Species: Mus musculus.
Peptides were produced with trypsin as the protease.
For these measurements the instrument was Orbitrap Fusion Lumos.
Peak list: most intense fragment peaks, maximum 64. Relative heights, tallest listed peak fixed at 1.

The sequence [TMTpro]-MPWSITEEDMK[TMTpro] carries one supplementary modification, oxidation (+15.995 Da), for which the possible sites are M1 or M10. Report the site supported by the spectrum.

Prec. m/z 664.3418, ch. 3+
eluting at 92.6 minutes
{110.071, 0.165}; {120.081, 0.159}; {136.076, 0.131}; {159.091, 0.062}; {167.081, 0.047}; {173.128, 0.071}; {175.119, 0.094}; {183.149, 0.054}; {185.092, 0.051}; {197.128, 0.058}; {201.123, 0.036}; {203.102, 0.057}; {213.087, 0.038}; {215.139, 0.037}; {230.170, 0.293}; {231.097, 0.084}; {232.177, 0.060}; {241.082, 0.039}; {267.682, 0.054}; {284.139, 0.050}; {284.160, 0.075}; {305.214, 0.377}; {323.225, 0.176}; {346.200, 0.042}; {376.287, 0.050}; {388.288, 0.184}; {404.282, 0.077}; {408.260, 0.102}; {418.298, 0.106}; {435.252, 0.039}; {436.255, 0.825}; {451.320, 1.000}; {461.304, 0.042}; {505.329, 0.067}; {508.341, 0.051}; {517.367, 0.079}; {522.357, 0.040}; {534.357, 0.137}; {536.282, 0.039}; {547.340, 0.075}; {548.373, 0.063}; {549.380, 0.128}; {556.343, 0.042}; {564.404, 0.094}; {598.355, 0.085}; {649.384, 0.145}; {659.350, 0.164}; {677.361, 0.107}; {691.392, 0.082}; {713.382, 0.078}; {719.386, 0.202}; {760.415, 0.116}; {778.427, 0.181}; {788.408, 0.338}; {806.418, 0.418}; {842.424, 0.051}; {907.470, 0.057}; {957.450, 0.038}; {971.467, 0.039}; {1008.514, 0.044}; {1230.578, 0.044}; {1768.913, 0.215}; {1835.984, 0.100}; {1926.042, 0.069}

Position of the modification: M10. Written out: [TMTpro]-MPWSITEEDM[Oxidation]K[TMTpro]. The ions b1 at 436.255, b3 at 719.386 and b4 at 806.418 fit M10 and not M1.

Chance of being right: 99%
Peak identities: W immonium = 159.091, internal SI-28 = 173.128, internal IT-18 = 197.128, internal SI = 201.123, internal TE-28 = 203.102, internal TE-18 = 213.087, internal IT = 215.139, internal TE = 231.097, internal PW = 284.139, tag ion = 305.214, a1 = 408.260, b1 = 436.255, y1 = 451.320, y2-64 = 534.357, y2 = 598.355, y3-64 = 649.384, a3 = 691.392, y3 = 713.382, b3 = 719.386, a4 = 778.427, b4-18 = 788.408, b4 = 806.418, y4 = 842.424, y5-64 = 907.470, y5 = 971.467, y6-64 = 1008.514